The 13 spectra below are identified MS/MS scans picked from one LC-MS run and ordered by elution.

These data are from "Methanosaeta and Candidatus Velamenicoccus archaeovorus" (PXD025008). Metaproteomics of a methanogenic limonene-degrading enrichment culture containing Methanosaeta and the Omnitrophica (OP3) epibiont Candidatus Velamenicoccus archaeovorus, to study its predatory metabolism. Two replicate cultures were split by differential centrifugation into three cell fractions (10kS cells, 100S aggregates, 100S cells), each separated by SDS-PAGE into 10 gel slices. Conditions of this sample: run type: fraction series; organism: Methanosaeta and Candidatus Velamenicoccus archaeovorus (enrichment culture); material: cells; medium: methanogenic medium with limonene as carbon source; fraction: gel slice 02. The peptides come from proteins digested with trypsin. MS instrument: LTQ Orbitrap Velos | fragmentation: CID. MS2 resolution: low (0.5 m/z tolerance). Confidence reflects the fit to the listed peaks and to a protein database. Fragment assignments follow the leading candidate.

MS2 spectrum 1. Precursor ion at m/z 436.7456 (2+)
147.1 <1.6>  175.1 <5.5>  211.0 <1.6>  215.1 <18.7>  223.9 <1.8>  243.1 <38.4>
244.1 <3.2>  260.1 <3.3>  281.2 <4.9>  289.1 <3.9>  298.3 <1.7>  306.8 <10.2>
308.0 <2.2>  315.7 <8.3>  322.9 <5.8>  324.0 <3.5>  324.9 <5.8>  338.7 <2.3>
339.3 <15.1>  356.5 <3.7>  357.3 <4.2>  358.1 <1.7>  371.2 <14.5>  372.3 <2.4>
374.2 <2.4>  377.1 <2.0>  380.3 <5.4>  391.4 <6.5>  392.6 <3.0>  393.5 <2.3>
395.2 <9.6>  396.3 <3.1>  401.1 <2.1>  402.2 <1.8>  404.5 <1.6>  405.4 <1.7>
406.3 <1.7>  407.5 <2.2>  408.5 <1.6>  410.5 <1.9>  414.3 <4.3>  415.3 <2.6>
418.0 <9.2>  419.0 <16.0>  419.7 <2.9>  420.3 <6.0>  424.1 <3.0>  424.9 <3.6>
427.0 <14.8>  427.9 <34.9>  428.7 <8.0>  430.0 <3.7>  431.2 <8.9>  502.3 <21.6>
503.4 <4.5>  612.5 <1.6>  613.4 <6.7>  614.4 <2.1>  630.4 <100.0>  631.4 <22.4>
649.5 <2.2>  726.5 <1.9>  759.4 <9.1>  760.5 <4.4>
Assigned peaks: 147.1 y(1), 260.1 y(2), 374.2 y(3), 431.2 y(4), 502.3 y(5), 630.4 y(6), 315.7 y(6)²⁺, 759.4 y(7), 243.1 b(2), 371.2 b(3), 357.3 y(3)-NH3, 215.1 a(2), 427.9 precursor-H2O²⁺, 372.3 b(3)+i, 503.4 y(5)+i, 631.4 y(6)+i, 760.5 y(7)+i
Likeliest peptide: IEQAGNIK - high, 99%
Backbone bonds with an ion: 7 of 7
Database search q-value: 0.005
Order not fixed by the main ion series: none

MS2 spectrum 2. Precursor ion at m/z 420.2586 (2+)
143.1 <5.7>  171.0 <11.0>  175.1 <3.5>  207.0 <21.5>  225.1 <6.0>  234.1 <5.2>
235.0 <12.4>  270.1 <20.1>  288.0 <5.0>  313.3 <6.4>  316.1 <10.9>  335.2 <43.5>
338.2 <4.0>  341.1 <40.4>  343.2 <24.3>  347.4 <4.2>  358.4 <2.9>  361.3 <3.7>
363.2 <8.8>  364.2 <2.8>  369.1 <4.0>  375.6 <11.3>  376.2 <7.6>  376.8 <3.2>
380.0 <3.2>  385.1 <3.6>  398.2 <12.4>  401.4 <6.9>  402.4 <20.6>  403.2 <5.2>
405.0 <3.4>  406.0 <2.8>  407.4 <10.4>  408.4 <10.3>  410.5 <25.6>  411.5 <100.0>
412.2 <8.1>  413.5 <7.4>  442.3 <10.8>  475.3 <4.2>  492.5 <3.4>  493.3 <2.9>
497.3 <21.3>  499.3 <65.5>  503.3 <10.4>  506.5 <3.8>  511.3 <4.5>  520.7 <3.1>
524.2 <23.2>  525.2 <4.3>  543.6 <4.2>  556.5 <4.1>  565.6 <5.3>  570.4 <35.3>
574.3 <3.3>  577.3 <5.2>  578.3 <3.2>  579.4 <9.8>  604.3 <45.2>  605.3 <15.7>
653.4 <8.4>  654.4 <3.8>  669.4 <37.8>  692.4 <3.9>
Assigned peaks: 175.1 y(1), 343.2 y(3), 442.3 y(4), 499.3 y(5), 570.4 y(6), 669.4 y(7), 335.2 y(7)²⁺, 171.0 b(2), 270.1 b(3), 341.1 b(4), 398.2 b(5), 497.3 b(6), 143.1 a(2), 313.3 a(4), 411.5 precursor-H2O²⁺
Likeliest peptide: AVVAGVPAR - high, 99%
Backbone bonds with an ion: 6 of 8
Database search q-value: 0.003
Order not fixed by the main ion series: A1-V2, P7-A8

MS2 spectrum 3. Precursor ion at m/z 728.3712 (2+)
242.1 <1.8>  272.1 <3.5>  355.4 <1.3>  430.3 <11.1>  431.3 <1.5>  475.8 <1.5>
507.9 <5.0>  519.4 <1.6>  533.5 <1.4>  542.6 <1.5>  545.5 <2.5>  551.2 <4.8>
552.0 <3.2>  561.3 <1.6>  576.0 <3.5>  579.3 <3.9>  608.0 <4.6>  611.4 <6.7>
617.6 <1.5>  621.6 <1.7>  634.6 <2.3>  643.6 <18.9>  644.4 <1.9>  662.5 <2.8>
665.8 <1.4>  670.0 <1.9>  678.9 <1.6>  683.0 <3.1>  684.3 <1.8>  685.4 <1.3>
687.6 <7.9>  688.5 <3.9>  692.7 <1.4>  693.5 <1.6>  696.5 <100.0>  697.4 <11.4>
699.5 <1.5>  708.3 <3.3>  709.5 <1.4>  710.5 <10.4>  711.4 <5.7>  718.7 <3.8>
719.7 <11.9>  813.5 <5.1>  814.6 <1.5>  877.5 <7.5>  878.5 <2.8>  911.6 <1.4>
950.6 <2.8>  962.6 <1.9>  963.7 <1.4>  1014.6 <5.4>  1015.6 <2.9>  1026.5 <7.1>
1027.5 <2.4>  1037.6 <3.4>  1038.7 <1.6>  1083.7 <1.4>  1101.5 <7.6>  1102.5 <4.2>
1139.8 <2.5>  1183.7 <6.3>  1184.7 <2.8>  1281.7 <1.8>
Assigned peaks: 430.3 y(4), 545.5 y(5), 877.5 y(8), 1014.6 y(9), 507.9 y(9)²⁺, 1101.5 y(10), 608.0 y(11)²⁺, 643.6 y(12)²⁺, 579.3 b(6), 1026.5 b(10), 719.7 precursor-H2O²⁺, 431.3 y(4)+i, 878.5 y(8)+i, 1015.6 y(9)+i, 1027.5 b(10)+i, 1102.5 y(10)+i
Likeliest peptide: AVALSHM[+15.9949]GQDLAAR - high, 99%
Backbone bonds with an ion: 7 of 13
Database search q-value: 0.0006
Order not fixed by the main ion series: A1-V2, M7-Q9, L11-R14

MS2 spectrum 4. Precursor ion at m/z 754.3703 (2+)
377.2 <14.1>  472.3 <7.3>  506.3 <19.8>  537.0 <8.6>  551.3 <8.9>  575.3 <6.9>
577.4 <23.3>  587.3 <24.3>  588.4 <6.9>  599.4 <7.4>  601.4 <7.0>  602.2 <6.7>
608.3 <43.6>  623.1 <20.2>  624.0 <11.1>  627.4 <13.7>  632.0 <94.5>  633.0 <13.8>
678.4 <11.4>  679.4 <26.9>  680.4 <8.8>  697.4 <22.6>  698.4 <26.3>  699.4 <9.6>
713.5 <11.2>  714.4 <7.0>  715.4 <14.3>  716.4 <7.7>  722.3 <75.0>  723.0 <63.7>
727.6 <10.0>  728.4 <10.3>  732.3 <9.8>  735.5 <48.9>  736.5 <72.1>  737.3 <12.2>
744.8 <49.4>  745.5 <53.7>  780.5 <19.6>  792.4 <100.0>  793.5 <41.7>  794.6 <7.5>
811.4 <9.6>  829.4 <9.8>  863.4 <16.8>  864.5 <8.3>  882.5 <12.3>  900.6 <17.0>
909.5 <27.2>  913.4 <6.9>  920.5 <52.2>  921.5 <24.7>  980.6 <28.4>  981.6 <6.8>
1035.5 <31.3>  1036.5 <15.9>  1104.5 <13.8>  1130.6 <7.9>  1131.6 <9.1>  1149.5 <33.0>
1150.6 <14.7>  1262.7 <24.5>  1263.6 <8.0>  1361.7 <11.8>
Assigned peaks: 551.3 y(4), 608.3 y(5), 679.4 y(6), 780.5 y(7), 909.5 y(8), 980.6 y(9), 599.4 b(6), 728.4 b(7), 829.4 b(8), 900.6 b(9), 1104.5 b(11), 1361.7 b(13), 811.4 b(8)-H2O, 882.5 b(9)-H2O, 745.5 precursor-H2O²⁺, 680.4 y(6)+i, 981.6 y(9)+i
Likeliest peptide: VVSEIAETAGM[+15.9949]EQK - high, 99%
Backbone bonds with an ion: 8 of 13
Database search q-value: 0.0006
Order not fixed by the main ion series: V1-I5, E12-Q13

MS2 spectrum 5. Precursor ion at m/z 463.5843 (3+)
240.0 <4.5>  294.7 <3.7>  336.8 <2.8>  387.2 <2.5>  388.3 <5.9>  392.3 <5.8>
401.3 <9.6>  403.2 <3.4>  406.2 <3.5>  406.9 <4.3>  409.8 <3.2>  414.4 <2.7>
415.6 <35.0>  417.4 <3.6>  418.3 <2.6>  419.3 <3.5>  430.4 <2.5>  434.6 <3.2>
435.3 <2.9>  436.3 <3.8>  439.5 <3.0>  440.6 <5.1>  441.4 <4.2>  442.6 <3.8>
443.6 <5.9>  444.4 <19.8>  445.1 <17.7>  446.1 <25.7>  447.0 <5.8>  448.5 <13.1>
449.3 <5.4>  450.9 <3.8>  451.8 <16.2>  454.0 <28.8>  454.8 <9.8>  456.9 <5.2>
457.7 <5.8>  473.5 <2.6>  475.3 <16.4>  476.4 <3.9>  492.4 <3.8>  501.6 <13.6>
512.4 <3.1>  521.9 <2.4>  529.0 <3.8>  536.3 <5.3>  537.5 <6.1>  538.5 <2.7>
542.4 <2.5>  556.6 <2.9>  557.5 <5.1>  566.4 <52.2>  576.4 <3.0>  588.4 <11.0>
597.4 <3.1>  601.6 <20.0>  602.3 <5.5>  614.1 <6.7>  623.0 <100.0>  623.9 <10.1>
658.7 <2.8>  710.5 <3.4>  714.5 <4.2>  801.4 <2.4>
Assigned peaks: 388.3 y(4), 475.3 y(5), 588.4 y(6), 566.4 y(10)²⁺, 623.0 y(11)²⁺, 415.6 y(11)³⁺, 387.2 b(4), 801.4 b(7), 401.3 b(7)²⁺, 501.6 b(9)²⁺ or y(9)²⁺, 476.4 y(5)+i
Likeliest peptide: GSLEREELSGAIK - high, 99%
Backbone bonds with an ion: 6 of 12
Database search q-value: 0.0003
Order not fixed by the main ion series: G1-S2, R5-E7, G10-K13

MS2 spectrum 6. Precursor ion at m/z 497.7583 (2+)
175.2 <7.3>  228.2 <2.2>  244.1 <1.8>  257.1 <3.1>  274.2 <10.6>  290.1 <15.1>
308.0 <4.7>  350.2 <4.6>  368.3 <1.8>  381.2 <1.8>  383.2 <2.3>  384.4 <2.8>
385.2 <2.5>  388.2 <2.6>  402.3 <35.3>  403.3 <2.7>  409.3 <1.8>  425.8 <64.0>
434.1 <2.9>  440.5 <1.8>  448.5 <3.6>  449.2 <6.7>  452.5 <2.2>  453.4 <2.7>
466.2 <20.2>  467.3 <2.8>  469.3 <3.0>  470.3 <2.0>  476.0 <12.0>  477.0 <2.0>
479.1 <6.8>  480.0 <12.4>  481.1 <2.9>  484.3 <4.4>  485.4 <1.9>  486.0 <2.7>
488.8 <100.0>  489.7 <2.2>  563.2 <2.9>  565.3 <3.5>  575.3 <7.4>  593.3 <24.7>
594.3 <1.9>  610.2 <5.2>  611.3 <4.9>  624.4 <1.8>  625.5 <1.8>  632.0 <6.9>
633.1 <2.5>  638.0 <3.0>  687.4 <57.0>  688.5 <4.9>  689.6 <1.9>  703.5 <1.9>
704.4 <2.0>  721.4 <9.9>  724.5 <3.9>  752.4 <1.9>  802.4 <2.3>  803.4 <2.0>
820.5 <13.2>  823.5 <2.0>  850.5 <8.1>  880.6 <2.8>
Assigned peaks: 175.2 y(1), 274.2 y(2), 402.3 y(3), 687.4 y(5), 850.5 y(6), 425.8 y(6)²⁺, 469.3 y(7)²⁺, 593.3 b(5), 721.4 b(6), 820.5 b(7), 257.1 y(2)-NH3, 484.3 y(4)-NH3, 290.1 b(3)-H2O, 575.3 b(5)-H2O, 802.4 b(7)-H2O, 466.2 a(4), 565.3 a(5), 488.8 precursor-H2O²⁺, 403.3 y(3)+i, 485.4 y(4)-NH3+i, 594.3 b(5)+i, 688.5 y(5)+i
Likeliest peptide: GSYWVQVR - high, 99%
Backbone bonds with an ion: 6 of 7
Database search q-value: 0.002
Order not fixed by the main ion series: W4-V5

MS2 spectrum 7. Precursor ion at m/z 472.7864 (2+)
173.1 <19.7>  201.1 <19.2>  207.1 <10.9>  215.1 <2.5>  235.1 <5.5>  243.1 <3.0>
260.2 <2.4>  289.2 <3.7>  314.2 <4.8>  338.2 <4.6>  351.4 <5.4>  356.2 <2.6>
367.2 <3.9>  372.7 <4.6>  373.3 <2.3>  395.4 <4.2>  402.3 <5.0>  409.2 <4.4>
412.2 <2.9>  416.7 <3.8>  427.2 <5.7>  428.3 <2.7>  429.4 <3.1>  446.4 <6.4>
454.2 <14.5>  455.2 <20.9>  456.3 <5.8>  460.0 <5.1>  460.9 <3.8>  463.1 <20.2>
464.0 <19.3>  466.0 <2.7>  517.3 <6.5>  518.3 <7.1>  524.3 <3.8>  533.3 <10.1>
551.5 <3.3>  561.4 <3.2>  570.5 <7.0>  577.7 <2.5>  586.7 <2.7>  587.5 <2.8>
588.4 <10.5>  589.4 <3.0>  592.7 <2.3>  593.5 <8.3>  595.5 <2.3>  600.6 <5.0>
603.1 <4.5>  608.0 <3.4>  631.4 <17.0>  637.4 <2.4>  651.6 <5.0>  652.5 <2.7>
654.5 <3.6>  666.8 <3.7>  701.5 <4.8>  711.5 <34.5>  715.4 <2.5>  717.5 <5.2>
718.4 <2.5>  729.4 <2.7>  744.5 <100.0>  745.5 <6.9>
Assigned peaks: 518.3 y(4), 631.4 y(5), 744.5 y(6), 201.1 b(2), 314.2 b(3), 427.2 b(4), 173.1 a(2), 745.5 y(6)+i
Likeliest peptide: TVIIEEIK - fairly high, 95%
Backbone bonds with an ion: 3 of 7
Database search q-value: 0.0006
Order not fixed by the main ion series: T1-V2, E5-K8

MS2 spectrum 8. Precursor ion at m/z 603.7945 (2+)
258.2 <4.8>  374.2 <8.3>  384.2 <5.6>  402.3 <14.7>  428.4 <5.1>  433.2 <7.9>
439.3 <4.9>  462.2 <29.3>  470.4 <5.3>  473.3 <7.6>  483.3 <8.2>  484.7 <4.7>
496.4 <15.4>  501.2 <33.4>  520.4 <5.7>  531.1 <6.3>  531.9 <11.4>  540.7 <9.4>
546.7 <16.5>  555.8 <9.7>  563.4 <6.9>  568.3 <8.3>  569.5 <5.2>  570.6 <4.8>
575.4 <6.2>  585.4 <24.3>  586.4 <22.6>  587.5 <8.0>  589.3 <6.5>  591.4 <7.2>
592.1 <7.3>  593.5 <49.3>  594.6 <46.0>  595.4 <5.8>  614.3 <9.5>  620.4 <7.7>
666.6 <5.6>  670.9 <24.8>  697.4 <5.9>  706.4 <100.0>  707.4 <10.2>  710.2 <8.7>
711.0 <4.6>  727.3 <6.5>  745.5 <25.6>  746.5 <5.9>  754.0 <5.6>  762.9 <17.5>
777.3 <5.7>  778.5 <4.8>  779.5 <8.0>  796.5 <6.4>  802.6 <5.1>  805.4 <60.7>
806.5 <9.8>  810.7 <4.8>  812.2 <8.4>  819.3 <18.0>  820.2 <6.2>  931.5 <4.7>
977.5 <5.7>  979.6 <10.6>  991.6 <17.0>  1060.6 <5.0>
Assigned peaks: 462.2 y(4), 593.5 y(5), 706.4 y(6), 805.4 y(7), 991.6 y(8), 496.4 y(8)²⁺, 531.9 y(9)²⁺, 402.3 b(4), 501.2 b(5), 614.3 b(6), 745.5 b(7), 802.6 b(8), 931.5 b(9), 1060.6 b(10), 258.2 y(2)-H2O, 575.4 y(5)-H2O, 384.2 b(4)-H2O, 483.3 b(5)-H2O, 727.3 b(7)-H2O, 374.2 a(4), 707.4 y(6)+i, 746.5 b(7)+i, 806.5 y(7)+i
Likeliest peptide: SGAWVLMGEEK - high, 99%
Backbone bonds with an ion: 9 of 10
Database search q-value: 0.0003
Order not fixed by the main ion series: S1-G2

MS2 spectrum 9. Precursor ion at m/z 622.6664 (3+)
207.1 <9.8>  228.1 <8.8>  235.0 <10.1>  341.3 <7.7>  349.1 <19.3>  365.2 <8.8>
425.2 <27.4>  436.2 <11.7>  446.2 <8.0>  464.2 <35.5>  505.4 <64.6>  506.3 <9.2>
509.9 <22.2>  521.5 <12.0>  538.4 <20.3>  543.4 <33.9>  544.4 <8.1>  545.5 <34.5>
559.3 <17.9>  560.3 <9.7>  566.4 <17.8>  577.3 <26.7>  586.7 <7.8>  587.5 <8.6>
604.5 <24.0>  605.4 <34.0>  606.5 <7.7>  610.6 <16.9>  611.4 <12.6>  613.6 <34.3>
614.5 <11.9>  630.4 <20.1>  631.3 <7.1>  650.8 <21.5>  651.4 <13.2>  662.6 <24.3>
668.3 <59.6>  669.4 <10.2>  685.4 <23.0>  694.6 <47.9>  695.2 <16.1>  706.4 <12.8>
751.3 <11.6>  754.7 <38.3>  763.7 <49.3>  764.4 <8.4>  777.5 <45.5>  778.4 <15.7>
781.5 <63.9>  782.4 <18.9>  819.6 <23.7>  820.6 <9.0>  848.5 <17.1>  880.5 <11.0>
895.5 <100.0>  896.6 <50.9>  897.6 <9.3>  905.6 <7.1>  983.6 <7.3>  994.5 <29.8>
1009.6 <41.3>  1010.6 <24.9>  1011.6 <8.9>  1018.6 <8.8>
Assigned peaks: 446.2 y(4), 543.4 y(5), 630.4 y(6), 650.8 y(13)²⁺, 763.7 y(15)²⁺, 228.1 b(2), 341.3 b(3), 566.4 b(5), 905.6 b(9), 662.6 b(13)²⁺, 509.9 y(10)²⁺ or b(10)²⁺, 545.5 y(11)²⁺ or b(11)²⁺, 777.5 y(7) or b(7), 848.5 y(8) or b(8), 1018.6 y(10) or b(10), 544.4 y(5)+i, 631.3 y(6)+i
Likeliest peptide: LNIPQPNAGIAFSPAEAR - high, 99%
Backbone bonds with an ion: 7 of 17
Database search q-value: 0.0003
Order not fixed by the main ion series: L1-N2, P4-Q5, P6-G9, I10-F12, A15-R18

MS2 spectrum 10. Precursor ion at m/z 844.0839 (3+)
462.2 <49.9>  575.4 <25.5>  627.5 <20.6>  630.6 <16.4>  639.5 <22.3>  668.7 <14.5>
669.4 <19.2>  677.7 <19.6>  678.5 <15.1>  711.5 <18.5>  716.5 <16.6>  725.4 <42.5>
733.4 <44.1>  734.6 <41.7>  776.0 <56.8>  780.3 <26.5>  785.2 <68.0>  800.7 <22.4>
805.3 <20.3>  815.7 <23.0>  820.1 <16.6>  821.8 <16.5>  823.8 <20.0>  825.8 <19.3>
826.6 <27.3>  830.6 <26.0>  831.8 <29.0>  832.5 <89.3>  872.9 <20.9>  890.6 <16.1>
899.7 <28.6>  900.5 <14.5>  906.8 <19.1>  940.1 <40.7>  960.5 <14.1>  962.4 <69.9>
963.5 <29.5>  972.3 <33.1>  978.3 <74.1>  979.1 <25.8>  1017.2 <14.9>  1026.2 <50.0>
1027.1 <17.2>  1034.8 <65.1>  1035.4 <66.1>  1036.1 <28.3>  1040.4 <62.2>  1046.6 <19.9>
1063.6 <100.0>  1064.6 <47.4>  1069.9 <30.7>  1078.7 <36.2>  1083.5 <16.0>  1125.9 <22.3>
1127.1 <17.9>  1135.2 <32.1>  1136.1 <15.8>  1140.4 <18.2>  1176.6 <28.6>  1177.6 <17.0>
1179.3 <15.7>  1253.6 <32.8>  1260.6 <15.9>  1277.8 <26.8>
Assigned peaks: 462.2 y(4), 575.4 y(5), 733.4 y(7), 962.4 y(9), 1063.6 y(10), 1176.6 y(11), 1277.8 y(12), 639.5 y(12)²⁺, 1083.5 b(9), 1253.6 b(11), 627.5 b(11)²⁺, 785.2 b(14)²⁺, 899.7 b(16)²⁺, 1035.4 b(19)²⁺, 1135.2 b(21)²⁺, 1260.6 y(12)-NH3, 890.6 b(16)-H2O²⁺, 1026.2 b(19)-H2O²⁺, 1078.7 y(20)²⁺ or b(20)²⁺, 963.5 y(9)+i, 1064.6 y(10)+i, 1177.6 y(11)+i
Likeliest peptide: M[+15.9949]KVDSLDYDGITLTNDGTISLSR - high, 99%
Backbone bonds with an ion: 9 of 22
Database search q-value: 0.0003
Order not fixed by the main ion series: M1-D9, G10-I11, N15-D16, G17-T18, S20-L21, S22-R23

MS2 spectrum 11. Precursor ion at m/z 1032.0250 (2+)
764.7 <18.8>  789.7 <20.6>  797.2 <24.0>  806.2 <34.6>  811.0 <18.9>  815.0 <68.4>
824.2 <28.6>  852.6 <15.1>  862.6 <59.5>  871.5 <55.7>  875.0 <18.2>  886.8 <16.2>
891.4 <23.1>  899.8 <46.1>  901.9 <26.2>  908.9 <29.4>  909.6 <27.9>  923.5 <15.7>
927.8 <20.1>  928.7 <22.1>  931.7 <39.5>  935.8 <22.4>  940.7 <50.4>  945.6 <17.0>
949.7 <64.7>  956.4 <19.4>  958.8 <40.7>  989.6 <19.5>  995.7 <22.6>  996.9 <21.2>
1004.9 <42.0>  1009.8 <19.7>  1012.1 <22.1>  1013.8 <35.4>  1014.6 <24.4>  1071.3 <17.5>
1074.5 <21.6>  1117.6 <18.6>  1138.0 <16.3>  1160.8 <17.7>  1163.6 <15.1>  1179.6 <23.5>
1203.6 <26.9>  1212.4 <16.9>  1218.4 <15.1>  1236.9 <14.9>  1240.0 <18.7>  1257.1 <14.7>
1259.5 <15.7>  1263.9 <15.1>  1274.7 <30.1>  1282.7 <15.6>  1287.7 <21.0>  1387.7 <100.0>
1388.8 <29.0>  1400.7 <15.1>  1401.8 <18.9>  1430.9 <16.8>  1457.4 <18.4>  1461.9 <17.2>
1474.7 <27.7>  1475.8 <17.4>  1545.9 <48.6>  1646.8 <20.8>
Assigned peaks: 989.6 y(10), 945.6 b(9), 1074.5 b(10), 1203.6 b(11), 1274.7 b(12), 1387.7 b(13), 1474.7 b(14), 1545.9 b(15), 1646.8 b(16), 958.8 b(19)²⁺, 1388.8 b(13)+i, 1475.8 b(14)+i
Likeliest peptide: KVEEGTTSLEEALSATIGVE - high, 99%
Backbone bonds with an ion: 9 of 19
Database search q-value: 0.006
Order not fixed by the main ion series: K1-L9, I17-V19

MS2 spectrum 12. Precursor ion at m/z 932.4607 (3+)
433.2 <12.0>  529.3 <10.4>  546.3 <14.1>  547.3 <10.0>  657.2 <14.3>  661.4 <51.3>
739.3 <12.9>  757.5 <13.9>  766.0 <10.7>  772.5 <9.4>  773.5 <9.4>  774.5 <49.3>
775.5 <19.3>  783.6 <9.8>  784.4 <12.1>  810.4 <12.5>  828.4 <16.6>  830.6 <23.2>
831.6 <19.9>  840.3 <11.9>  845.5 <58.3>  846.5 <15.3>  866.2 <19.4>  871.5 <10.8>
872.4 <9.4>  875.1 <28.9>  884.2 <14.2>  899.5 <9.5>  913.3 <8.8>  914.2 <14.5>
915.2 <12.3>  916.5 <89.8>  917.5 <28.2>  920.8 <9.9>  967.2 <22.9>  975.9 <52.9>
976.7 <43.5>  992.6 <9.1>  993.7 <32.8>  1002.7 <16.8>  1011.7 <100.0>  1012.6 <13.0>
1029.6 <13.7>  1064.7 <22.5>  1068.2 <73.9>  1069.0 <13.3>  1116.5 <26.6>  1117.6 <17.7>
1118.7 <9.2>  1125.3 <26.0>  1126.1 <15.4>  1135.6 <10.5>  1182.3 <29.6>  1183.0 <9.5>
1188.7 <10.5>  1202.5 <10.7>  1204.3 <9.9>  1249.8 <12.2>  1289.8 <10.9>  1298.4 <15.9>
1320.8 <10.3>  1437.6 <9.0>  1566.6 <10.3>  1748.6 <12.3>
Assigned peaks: 433.2 y(4), 546.3 y(5), 661.4 y(6), 774.5 y(7), 845.5 y(8), 916.5 y(9), 1029.6 y(10), 1125.3 y(21)²⁺, 1204.3 y(23)²⁺, 1298.4 y(25)²⁺, 757.5 b(8), 828.4 b(9), 1437.6 b(14), 1566.6 b(15), 840.3 b(16)²⁺, 884.2 b(17)²⁺, 975.9 b(19)²⁺, 1011.7 b(20)²⁺, 1068.2 b(21)²⁺, 1182.3 b(23)²⁺, 739.3 b(8)-H2O, 810.4 b(9)-H2O, 875.1 b(17)-H2O²⁺, 1002.7 b(20)-H2O²⁺, 529.3 b(6)-H2O or y(5)-NH3, 775.5 y(7)+i, 846.5 y(8)+i, 917.5 y(9)+i
Likeliest peptide: TVTSGTPLAMEEGYELSIAAIDIDGNK - high, 99%
Backbone bonds with an ion: 15 of 26
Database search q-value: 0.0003
Order not fixed by the main ion series: T1-V2, T3-S4, G5-T6, P7-L8, M10-Y14, D24-K27

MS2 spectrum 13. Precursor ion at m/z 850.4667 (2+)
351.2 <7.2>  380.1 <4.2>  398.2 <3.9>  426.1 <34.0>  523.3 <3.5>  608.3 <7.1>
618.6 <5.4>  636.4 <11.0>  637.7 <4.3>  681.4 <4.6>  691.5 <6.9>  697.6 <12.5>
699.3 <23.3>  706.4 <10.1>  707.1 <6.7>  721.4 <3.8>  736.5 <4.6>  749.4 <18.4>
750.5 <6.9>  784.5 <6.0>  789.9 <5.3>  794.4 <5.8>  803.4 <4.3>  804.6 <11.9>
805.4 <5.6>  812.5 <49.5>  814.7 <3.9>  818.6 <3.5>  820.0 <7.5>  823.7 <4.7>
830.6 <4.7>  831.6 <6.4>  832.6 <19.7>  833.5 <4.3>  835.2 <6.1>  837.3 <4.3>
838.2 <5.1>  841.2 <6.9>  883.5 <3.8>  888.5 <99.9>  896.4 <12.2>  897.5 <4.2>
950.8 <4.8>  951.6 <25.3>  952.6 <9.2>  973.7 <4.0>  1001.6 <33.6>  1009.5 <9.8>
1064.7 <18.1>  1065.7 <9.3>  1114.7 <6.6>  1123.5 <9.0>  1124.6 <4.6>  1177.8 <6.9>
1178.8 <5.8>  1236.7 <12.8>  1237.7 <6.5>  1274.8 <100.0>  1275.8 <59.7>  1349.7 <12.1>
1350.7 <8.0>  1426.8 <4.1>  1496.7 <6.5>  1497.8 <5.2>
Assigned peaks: 888.5 y(8), 1001.6 y(9), 1114.7 y(10), 736.5 y(13)²⁺, 699.3 b(6), 812.5 b(7), 1426.8 b(13), 426.1 y(4)-H2O, 681.4 b(6)-H2O, 794.4 b(7)-H2O
Likeliest peptide: DILDEILPEAFAVVR - fairly high, 90%
Backbone bonds with an ion: 5 of 14
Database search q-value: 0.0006
Order not fixed by the main ion series: D1-I2, L3-E5, P8-V13, V14-R15